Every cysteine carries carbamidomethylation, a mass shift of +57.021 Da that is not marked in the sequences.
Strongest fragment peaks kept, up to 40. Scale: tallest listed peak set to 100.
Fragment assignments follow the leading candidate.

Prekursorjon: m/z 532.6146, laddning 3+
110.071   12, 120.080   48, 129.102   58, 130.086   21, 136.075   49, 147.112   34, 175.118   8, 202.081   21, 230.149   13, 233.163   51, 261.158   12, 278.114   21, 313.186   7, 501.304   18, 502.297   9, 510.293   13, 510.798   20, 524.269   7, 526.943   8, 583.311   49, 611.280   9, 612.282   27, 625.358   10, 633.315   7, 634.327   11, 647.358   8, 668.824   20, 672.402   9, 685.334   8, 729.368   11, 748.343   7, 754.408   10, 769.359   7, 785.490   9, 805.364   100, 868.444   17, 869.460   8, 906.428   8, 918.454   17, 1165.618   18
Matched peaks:
147.112,y1
625.358,y5
313.186,y5²⁺
754.408,y6
868.444,y7
1165.618,y10
583.311,y10²⁺
647.358,y11²⁺
202.081,b2
612.282,b11²⁺
668.824,b12²⁺
129.102,y1-H2O
130.086,y1-NH3
526.943,prec-NH3³⁺
110.071,immonium H
Candidate peptides: {"SNTKPTVNEHDLLK": "very strong, 99%"}
PTMs: none
Error: -6.0 ppm
Organism: Homo sapiens
Precursor neutral mass: 1594.822 Da
Termini: one end was not made by the enzyme
Stretches of unproven order: S1-N2, P5-V7, H10-D11

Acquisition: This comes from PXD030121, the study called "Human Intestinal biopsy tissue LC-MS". The material is from Homo sapiens. Conditions of this sample: material: colon biopsy tissue; clinical group: severe ulcerative colitis; treatment: none (no infliximab history). Protein digestion was performed with trypsin. Measured on Orbitrap Exploris 480 (HCD).